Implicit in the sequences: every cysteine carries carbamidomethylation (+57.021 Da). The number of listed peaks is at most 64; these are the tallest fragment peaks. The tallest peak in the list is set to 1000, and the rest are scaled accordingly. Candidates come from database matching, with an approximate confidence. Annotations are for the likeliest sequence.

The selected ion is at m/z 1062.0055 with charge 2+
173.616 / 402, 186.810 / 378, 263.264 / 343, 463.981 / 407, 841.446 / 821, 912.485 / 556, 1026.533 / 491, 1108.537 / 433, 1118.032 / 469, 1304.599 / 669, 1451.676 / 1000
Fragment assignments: y8 = 841.446 | y9 = 912.485 | y10 = 1026.533 | y12 = 1304.599 | y13 = 1451.676
Candidates:
1) SLGADEVFDYNAPNAAAEIR (confidence 0.90)
Mods: none; Formula: C92H139N25O33; Precursor mass error: -0.1 ppm; Matched intensity: 59%; Bonds covered: 5 of 19; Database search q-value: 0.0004; Source protein: Enoyl reductase (ER) domain-containing protein (ASPBRDRAFT_45465, A0A1L9UES5); Organism: Aspergillus brasiliensis; Neutral mass: 2121.996 Da

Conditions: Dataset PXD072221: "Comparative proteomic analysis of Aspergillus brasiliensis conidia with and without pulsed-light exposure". Taxon: Aspergillus brasiliensis CBS 101740. Proteins briefly migrated in SDS-PAGE, excised as a single band, cysteines alkylated, trypsin digested; label-free LC-MS/MS on a Q Exactive HF. The sample: strain: CBS 101740; material: conidia; treatment: pulsed light; dose: 1.24 J/cm2. The proteins had been digested by trypsin. Acquisition was done on Q Exactive HF.